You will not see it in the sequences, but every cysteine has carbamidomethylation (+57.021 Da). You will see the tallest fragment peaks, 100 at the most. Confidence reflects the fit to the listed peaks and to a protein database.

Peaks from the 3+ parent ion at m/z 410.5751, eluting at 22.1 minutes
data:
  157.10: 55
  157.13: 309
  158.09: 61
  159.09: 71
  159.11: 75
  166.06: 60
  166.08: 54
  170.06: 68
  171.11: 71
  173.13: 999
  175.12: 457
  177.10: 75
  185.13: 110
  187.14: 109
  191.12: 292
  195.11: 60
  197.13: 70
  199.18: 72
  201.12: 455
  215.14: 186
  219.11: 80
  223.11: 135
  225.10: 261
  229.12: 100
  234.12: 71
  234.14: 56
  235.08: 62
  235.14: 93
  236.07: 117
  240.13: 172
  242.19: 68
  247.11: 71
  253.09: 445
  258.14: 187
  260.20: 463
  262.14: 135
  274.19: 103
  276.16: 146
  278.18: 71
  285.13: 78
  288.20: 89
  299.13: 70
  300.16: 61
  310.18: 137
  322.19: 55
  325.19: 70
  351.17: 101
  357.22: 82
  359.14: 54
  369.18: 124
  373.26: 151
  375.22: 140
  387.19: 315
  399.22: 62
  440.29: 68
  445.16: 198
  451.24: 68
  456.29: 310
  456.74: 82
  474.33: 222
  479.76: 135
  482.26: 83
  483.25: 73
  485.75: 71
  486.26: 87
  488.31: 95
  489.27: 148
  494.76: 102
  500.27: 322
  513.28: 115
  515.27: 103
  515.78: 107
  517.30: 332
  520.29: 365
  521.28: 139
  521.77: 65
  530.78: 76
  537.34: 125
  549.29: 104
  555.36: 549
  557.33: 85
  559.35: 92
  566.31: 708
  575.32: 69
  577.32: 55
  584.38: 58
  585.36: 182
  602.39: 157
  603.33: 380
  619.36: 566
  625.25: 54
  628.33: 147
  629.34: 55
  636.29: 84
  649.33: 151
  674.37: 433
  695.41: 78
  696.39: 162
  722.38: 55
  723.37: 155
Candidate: KEELQQTILK, 99%
Modifications: none
Intensity explained: 17%
Backbone bonds with an ion: 7 of 9
From protein: Thioredoxin H-type 1 (TRXh, C9DFC1)
Neutral mass: 1228.703 Da
Annotation:
ion	m/z
y3++	187.14
b2-H2O	240.13
y2-H2O	242.19
b2	258.14
y2	260.20
b3-H2O	369.18
b3	387.19
y4	474.33
b4-H2O	482.26
b4-NH3	483.25
b4	500.27
y5-H2O	584.38
y5-NH3	585.36
y5	602.39
b5	628.33

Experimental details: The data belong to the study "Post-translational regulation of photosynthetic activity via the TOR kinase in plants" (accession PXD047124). Species: Nicotiana benthamiana. Sample conditions: material: leaf; treatment: biotin labelling; time: 2 h; extract: streptavidin enrichment of biotinylated proteins. Proteins were subjected to digestion with trypsin. Precursors were fragmented using HCD; instrument: Q Exactive.